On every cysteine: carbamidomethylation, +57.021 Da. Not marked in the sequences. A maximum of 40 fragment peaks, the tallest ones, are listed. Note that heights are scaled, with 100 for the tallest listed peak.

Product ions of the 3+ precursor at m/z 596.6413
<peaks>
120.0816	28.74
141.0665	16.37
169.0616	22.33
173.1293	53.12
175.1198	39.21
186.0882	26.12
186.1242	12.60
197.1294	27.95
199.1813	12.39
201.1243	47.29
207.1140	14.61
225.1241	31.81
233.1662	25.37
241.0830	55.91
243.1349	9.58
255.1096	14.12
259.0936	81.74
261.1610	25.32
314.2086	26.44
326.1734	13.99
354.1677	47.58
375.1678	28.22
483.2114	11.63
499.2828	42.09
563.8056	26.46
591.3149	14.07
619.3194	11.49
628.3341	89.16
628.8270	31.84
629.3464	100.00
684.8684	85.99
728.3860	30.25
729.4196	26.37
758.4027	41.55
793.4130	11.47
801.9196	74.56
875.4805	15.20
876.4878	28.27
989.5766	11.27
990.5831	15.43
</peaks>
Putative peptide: ANSFLEELRHSSLER
P(correct): 99%
PTMs: none
Chemical formula: C76H122N24O26
Calculated mass: 1786.8962 Da
Precursor error: +3.3 ppm
Intensity explained: 33%
Backbone bonds with an ion: 7 of 14
Observed mass: 1786.902 Da
Order not fixed by the main ion series: A1-N2, L5-E6, L8-H10, S11-E14
Peak labels:
120.0816: immonium F
169.0616: b2-NH3
175.1198: y1
186.0882: b2
255.1096: b3-H2O
499.2828: y8++
563.8056: y9++
591.3149: y5
619.3194: y10-H2O++
684.8684: y11++
758.4027: y12++
793.4130: y13-NH3++
801.9196: y13++

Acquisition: The sample comes from Homo sapiens. Proteins were subjected to digestion with trypsin. The data were collected using HCD fragmentation.